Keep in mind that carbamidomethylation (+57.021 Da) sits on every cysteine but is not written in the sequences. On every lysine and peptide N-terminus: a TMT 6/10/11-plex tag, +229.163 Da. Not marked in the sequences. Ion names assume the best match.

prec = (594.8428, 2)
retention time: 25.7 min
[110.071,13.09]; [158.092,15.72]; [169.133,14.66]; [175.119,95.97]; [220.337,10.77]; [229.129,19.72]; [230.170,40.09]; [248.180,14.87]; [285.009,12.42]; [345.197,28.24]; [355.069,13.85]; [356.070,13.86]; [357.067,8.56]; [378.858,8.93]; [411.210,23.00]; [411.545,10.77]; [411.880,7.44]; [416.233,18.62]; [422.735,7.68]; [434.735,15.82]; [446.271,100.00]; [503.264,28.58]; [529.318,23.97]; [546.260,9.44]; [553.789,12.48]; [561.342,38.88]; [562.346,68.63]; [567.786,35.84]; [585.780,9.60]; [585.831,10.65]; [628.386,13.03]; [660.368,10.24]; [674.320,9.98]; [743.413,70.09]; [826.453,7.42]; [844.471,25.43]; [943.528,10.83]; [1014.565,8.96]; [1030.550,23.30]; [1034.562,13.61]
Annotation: 175.119 y(1) | 446.271 y(4) | 660.368 y(6) | 345.197 b(1) | 416.233 b(2) | 529.318 b(3) | 628.386 b(4) | 743.413 b(5) | 943.528 b(7) | 1014.565 b(8) | 158.092 y(1)-NH3 | 229.129 y(2)-NH3 | 826.453 b(6)-H2O | 585.831 prec-H2O 2+ | 230.170 whole tag
Ranked matches: {"DAIVDTVAR": "99%"}
Modified residues: only the fixed ones
Chemical formula: C48[13C]4H90N13[15N]O17
Precursor error: -0.2 ppm
Cleavages seen: 7 of 8
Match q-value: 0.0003
Protein match: Small ribosomal subunit protein uS2 (rpsB, A0A6P1ZKW0)
Protein positions: 55-63
Organism: Oceanidesulfovibrio marinus
Precursor neutral mass: 1187.671 Da
Termini: one end was not made by the enzyme

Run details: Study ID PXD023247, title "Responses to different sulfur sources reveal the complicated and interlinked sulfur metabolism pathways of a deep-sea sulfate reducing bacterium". The origin of the sample is Oceanidesulfovibrio marinus. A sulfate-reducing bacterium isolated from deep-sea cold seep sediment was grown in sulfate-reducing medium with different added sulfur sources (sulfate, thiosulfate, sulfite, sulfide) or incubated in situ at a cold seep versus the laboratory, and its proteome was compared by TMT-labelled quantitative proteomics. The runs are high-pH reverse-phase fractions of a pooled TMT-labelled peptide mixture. Recorded for this sample: run type: fraction series; strain: CS1; material: cells. Cleavage enzyme: trypsin. The spectra come from Q Exactive Plus, and fragmentation was by HCD.